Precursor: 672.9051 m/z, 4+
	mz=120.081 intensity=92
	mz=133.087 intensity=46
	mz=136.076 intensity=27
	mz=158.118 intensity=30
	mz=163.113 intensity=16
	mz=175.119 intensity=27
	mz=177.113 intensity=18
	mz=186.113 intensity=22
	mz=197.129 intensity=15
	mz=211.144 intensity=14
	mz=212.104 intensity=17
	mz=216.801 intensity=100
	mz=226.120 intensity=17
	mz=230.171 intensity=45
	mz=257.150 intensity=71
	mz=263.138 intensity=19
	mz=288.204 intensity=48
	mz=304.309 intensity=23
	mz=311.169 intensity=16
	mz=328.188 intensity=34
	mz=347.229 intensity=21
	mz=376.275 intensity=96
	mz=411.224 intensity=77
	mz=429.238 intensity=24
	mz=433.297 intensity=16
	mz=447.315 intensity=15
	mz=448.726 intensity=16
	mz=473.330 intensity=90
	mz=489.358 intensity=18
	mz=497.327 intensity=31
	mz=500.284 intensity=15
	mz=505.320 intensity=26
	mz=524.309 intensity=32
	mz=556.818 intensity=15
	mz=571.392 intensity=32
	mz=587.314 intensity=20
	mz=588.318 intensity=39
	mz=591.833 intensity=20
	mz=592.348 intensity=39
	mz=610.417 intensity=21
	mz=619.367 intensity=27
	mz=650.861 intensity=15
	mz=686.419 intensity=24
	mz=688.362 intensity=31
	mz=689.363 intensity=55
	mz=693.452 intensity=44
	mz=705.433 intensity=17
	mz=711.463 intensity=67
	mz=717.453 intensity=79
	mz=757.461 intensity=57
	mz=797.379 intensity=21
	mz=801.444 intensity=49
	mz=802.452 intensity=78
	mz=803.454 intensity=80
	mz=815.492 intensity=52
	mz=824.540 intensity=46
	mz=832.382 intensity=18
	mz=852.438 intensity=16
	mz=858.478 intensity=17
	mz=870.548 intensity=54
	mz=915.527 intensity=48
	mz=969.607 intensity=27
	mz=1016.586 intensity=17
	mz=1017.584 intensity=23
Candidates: {"(+229.16)-APVITIPQSSVSPNVVIADLGLIR": "high, 90%"}
PTMs: a TMT 6/10/11-plex tag on the N-terminus
Calculated mass: 2687.5788 Da
Error: +4.6 ppm
From protein: Vacuolar protein sorting 13 homolog C (Vps13c, A0A8I5ZMR7)
Neutral mass: 2687.591 Da
Peak annotations:
175.119: y1
230.171: cleaved tag
288.204: y2
497.327: b3
571.392: y5
610.417: b4
686.419: y6
693.452: b5-18
711.463: b5
757.461: y7
824.540: b6
870.548: y8
969.607: y9

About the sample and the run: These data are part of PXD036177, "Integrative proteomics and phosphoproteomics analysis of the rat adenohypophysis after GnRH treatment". Species: Rattus norvegicus. Sample details: material: adenohypophysis; multiplexed conditions: negative control and GnRH (gonadorelin) treated. Cleavage enzyme: trypsin. Mass spectrometer Q Exactive HF, fragmentation HCD.